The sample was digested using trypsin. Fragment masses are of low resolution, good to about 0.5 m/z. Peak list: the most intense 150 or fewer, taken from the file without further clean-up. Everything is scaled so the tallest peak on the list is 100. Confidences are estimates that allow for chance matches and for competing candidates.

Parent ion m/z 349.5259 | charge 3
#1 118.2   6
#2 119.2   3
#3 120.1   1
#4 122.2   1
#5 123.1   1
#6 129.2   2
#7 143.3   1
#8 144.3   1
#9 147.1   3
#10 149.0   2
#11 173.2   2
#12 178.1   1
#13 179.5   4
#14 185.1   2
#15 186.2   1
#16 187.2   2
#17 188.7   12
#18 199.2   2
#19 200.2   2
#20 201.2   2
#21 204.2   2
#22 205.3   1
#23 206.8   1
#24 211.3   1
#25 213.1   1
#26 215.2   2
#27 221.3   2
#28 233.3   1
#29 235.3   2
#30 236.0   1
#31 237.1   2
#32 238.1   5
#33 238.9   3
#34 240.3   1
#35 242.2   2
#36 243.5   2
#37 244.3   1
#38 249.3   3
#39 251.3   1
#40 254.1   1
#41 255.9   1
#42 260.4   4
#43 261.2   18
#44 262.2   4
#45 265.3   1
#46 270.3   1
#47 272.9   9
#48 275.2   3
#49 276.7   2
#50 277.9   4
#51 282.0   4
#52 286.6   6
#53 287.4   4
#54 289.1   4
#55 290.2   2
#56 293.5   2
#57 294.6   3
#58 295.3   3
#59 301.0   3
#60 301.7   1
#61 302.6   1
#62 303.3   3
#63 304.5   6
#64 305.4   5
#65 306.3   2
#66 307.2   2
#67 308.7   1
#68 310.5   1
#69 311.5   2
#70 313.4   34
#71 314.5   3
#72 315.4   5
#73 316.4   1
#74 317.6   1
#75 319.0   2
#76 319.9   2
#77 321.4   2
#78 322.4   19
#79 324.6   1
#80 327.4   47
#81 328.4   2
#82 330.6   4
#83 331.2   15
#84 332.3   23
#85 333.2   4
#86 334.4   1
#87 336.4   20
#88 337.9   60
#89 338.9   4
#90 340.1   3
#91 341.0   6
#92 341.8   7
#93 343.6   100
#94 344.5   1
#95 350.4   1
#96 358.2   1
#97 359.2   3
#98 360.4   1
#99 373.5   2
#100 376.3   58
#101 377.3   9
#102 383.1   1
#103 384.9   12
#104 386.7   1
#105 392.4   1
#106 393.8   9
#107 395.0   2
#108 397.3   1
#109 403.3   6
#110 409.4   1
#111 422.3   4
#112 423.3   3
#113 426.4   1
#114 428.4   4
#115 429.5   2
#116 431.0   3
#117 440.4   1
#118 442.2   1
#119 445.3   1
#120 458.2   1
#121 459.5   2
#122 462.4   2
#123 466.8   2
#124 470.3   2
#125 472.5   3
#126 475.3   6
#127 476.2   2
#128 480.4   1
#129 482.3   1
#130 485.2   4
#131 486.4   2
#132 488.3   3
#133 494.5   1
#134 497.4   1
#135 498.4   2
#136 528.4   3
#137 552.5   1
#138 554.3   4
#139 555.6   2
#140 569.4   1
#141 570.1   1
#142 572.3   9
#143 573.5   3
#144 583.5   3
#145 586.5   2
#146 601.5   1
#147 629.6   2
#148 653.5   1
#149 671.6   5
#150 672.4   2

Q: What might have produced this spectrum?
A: KLWGSVDGGK - near certain

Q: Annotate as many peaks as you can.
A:
mz,ion
204.2,y2+
261.2,y3+
376.3,y4+
188.7,y4++
475.3,y5+
428.4,b3+
572.3,b5+
671.6,b6+
336.4,b6++
393.8,b7++
272.9,y6-H2O++
327.4,b6-H2O++
384.9,b7-H2O++
343.6,precursor-H2O+++
377.3,y4+ iso1
476.2,y5+ iso1
573.5,b5+ iso1
672.4,b6+ iso1

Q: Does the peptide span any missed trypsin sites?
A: 1, after K1.

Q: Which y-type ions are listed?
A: y2, y3, y4 and y5.